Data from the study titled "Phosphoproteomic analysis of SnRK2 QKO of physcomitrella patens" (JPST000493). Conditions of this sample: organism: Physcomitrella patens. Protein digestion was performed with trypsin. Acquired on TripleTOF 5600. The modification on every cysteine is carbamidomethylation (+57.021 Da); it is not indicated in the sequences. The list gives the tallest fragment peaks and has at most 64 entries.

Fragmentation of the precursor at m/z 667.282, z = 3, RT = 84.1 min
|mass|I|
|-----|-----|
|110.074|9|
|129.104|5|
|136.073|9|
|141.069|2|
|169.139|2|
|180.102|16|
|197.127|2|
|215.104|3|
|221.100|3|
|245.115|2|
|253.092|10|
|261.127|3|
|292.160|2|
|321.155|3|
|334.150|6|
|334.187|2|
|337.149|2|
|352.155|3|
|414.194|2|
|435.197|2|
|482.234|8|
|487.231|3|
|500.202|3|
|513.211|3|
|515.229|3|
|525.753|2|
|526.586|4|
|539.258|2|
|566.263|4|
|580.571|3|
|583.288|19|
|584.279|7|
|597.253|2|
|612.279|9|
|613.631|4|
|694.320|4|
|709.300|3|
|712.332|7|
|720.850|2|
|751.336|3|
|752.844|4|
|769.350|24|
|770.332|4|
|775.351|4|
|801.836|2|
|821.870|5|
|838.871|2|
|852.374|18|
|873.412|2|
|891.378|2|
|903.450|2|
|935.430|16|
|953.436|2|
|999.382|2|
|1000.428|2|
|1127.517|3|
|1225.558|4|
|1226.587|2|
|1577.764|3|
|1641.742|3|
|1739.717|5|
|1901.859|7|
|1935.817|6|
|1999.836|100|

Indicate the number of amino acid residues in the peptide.
Peptide length = 16 residues.

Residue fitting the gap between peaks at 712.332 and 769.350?
Taking the difference yields 57.018, in agreement with glycine (G), residue mass 57.021.

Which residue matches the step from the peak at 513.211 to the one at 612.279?
Observed difference: 99.068. Matching residue: valine (V). Residue mass: 99.068.

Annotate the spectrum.
482.234: y4; 583.288: y5; 712.332: y6; 769.350: y7; 801.836: y13++; 1739.717: y14; 261.127: b2; 513.211: b4; 612.279: b5; 775.351: b6; 903.450: b7; 321.155: y2-NH3; 566.263: y5-NH3; 694.320: y6-H2O; 751.336: y7-H2O; 852.374: y8-H3PO4; 1127.517: y10-H3PO4; 752.844: y13-H3PO4++; 1641.742: y14-H3PO4; 197.127: b2-CH4SO; 334.187: b3-CH4SO; 1000.428: parent++; 1999.836: parent; 515.229: HDVY internal; 110.074: immonium H; 136.073: immonium Y

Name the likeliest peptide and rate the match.
1. LM(ox)HDVYKM(ox)T(ph)GETGSYR (high)

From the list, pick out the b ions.
b2, b4, b5, b6 and b7.

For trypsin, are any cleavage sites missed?
Yes: after K7 (1 in all).

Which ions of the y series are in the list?
y4, y5, y6, y7, y13 and y14.